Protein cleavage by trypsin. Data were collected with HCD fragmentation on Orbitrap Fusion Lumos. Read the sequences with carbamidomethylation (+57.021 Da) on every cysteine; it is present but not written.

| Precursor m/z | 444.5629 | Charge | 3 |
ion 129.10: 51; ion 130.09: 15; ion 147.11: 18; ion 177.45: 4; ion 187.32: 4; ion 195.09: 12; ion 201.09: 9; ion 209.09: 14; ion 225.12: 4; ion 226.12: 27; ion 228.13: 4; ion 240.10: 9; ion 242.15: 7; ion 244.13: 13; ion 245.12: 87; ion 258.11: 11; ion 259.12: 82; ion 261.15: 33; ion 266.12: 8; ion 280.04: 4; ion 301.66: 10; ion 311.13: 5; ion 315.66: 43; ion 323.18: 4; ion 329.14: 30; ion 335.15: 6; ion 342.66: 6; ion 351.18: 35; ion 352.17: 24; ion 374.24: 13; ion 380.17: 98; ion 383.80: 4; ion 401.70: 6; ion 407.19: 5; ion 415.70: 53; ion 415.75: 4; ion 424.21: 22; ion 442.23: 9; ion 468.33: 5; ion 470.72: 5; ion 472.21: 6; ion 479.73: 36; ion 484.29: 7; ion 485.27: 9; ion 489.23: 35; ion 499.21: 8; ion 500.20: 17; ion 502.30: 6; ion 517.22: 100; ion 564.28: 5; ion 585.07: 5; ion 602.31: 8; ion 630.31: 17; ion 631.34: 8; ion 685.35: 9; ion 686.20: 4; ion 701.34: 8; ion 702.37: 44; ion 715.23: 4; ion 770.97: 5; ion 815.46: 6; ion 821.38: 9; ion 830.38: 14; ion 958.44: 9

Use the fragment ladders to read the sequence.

Charge 3+ and m/z 444.5629 put the neutral mass of the precursor at 1330.667 Da.

y series, C-terminal residue first, counted from water plus a proton (19.018):
y1 147.11: +128.09 = K
y2 261.15: +114.04 = N
y3 374.24: +113.09 = L/I
y4 502.30: +128.06 = Q
y5 631.34: +129.04 = E
y6 702.37: +71.03 = A
y7 815.46: +113.09 = L/I
Delta mass, final y ion to intact peptide (MH+): 516.21 = a gap, left open

For the b series, read from the N-terminus and start from a proton (1.007):
b2 195.09: +194.08 = tentatively G + H, order unknown
b3 266.12: +71.03 = A
b4 380.17: +114.05 = N
b5 517.22: +137.05 = H
b6 630.31: +113.09 = L/I
b7 701.34: +71.03 = A
b8 830.38: +129.04 = E
b9 958.44: +128.06 = Q
Final b -> MH+ less water: 355.22 = a gap, left open

Sequence with mass gaps: [194.08]ANHLAEQLNK. Read L as L or I.

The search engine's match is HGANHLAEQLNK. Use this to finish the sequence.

Gap 194.08 -> HG (194.080)
Its calculated mass is 1330.674 Da, and the precursor gives 1330.667.

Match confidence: 0.99
Marked peaks:
ion	m/z
y1	147.11
y2	261.15
y3	374.24
y4	502.30
y5	631.34
y6	702.37
y7	815.46
b2	195.09
b3	266.12
b4	380.17
b5	517.22
b5²⁺	259.12
b6	630.31
b6²⁺	315.66
b7	701.34
b7²⁺	351.18
b8	830.38
b8²⁺	415.70
b9	958.44
b9²⁺	479.73
y1-H2O	129.10
y1-NH3	130.09
y2-NH3	244.13
y4-H2O	484.29
y4-NH3	485.27
y6-NH3	685.35
b5-H2O	499.21
b5-NH3	500.20
b7-NH3²⁺	342.66
b8-NH3²⁺	407.19
b9-H2O²⁺	470.72
a4	352.17
a5	489.23
a6	602.31
internal AE	201.09
internal LN	228.13
internal EQ-H2O	240.10
internal QL	242.15
internal EQ	258.11
internal AEQ-H2O	311.13
internal AEQ	329.14
internal LAEQ	442.23